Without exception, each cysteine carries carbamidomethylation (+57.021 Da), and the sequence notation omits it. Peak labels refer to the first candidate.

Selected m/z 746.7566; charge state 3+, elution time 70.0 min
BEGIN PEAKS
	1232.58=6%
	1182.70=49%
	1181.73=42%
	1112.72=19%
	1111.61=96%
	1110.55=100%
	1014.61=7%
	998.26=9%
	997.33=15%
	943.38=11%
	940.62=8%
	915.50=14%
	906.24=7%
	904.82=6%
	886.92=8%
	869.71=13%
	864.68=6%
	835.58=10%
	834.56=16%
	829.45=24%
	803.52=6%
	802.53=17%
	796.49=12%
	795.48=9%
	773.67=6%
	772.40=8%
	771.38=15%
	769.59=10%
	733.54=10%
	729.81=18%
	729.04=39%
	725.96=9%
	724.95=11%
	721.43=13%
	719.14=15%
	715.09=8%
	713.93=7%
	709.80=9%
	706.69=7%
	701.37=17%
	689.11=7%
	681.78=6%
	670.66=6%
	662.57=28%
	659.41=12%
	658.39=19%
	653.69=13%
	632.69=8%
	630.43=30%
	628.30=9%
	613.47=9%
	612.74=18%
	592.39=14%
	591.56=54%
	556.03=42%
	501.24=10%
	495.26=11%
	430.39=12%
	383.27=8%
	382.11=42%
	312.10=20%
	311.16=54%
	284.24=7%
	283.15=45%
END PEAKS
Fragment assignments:
* 430.39 = y4
* 501.24 = y5
* 630.43 = y6
* 701.37 = y7
* 802.53 = y8
* 915.50 = y9
* 1014.61 = y10
* 713.93 = y14(2+)
* 612.74 = b12(2+)
* 662.57 = b13(2+)
* 719.14 = b14(2+)
* 769.59 = b15(2+)
* 869.71 = b17(2+)
* 940.62 = b19(2+)
* 997.33 = b20(2+)
* 795.48 = b8-NH3
* 803.52 = y8 iso1
Putative peptide: QRLQAGASPESVVLTAEAALAR - 99%
Precursor mass error: +15.7 ppm | Matched intensity: 20% | Bonds covered: 10 of 21 | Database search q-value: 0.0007 | Measured neutral mass: 2237.248 Da | Order taken from the database: Q1-S8, P9-V12, A21-R22

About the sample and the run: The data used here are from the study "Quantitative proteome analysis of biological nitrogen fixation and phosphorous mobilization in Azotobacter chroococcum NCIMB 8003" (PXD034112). The sample: organism: Azotobacter chroococcum; strain: NCIMB 8003; material: cells. The protein sample was treated with trypsin for digestion. Peptides were fragmented with CID and the spectra were recorded on Orbitrap Fusion. Low-resolution MS/MS; allow 0.5 m/z on fragment masses.